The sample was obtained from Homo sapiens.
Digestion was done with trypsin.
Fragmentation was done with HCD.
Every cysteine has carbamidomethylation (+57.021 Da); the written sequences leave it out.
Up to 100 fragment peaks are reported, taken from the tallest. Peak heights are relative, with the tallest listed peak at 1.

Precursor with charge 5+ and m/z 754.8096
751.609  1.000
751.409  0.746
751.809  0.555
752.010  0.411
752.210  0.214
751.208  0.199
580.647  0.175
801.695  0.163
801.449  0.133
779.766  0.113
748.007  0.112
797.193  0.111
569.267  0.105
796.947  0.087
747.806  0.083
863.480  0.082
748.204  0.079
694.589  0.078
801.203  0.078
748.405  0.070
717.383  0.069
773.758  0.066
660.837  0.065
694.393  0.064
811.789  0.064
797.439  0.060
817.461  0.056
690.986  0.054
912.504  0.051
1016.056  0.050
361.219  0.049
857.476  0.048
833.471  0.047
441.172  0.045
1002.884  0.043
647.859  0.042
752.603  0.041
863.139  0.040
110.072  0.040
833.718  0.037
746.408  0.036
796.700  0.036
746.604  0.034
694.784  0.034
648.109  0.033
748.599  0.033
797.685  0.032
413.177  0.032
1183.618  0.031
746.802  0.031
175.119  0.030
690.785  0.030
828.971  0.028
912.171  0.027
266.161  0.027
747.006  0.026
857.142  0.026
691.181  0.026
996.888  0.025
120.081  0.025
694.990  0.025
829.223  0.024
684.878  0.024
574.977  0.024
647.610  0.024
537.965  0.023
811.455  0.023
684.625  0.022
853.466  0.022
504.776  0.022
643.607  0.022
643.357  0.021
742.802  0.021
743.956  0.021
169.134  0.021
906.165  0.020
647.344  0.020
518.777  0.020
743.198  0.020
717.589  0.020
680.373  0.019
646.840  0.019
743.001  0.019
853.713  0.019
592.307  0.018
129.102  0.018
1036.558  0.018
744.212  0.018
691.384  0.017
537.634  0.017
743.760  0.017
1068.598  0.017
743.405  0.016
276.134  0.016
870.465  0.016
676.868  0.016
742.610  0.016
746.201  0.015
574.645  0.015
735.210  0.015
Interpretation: TSDHKPVSALFHIGVKVVDERRYRKVFEDSVR
Probability: 0.90
Chemical formula: C168H269N51O48; Theoretical neutral mass: 3769.0176 Da; Error: -1.6 ppm; Intensity explained: 61%; Bonds covered: 10 of 31; Protein match: Inositol polyphosphate 5-phosphatase OCRL (OCRL, Q01968); Organism: Homo sapiens; Observed mass: 3769.012 Da; Stretches of unproven order: T1-H4, P6-L10, G14-D19, R21-D29, S30-V31
Annotated peaks: 751.609 = prec-NH3^5 13C, 751.409 = prec-NH3^5, 751.809 = prec-NH3^5 13C2, 752.010 = prec-NH3^5 13C3, 751.208 = prec-H2O^5, 580.647 = y13+++, 779.766 = y19+++, 569.267 = b5+, 796.947 = y12-H2O++, 863.480 = y21+++ 13C, 717.383 = b13++, 660.837 = b12++, 797.439 = y12-NH3++, 817.461 = y20+++, 912.504 = y22+++ 13C, 1016.056 = b19++, 361.219 = y3+, 441.172 = b4+, 863.139 = y21+++, 110.072 = H immonium, 413.177 = a4+, 1183.618 = b11+, 175.119 = y1+, 912.171 = y22+++, 120.081 = F immonium, 537.965 = y12+++ 13C, 518.777 = b10++, 592.307 = b11++, 1036.558 = b10+, 537.634 = y12+++, 276.134 = b5-H2O++, 870.465 = y13++